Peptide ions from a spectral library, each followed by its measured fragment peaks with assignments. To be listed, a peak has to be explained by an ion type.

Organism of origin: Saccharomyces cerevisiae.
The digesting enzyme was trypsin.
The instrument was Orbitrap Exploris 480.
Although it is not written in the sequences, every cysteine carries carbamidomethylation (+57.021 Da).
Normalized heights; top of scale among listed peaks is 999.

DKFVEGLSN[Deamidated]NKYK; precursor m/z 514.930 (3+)
- 102.055 211 <E immonium>
- 120.081 358 <F immonium>
- 129.102 999 <y1-H2O>
- 136.076 216 <Y immonium>
- 147.113 217 <y1>
- 226.118 308 <b2-H2O>
- 244.132 166 <b2>
- 276.661 122 <y4 2+>
- 310.175 116 <y2>
- 373.188 149 <b3-H2O>
- 377.690 140 <y6 2+>
- 391.198 134 <b3>
- 490.267 167 <b4>
- 552.311 323 <y4>
- 650.318 132 <y5-NH3>
- 667.339 420 <y5>
- 676.332 224 <b6>
- 754.374 842 <y6>
- 1053.519 189 <y9>
Probability correct: 95%